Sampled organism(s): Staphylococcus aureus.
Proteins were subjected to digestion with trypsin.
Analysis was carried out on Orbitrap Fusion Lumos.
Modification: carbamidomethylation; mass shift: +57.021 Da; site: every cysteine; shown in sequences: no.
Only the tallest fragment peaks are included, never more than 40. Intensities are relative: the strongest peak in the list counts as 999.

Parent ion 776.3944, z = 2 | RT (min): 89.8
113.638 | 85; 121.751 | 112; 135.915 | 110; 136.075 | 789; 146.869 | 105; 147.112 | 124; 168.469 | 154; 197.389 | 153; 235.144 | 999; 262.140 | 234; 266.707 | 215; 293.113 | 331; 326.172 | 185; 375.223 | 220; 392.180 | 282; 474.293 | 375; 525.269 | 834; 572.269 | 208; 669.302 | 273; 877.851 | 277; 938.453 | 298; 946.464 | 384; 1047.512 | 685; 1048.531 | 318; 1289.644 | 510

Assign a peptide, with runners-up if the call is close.
1) VYELTDDLEVIDK (99%)

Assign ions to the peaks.
136.075 -> Y immonium, 147.112 -> y1, 235.144 -> a2, 262.140 -> y2, 293.113 -> internal YE, 375.223 -> y3, 392.180 -> b3, 474.293 -> y4, 946.464 -> y8, 1047.512 -> y9, 1289.644 -> y11

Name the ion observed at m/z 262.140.
The peak at m/z 262.140 is assigned to y2, which represents the last 2 residues (DK), charge 1+.

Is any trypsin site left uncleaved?
No site was missed.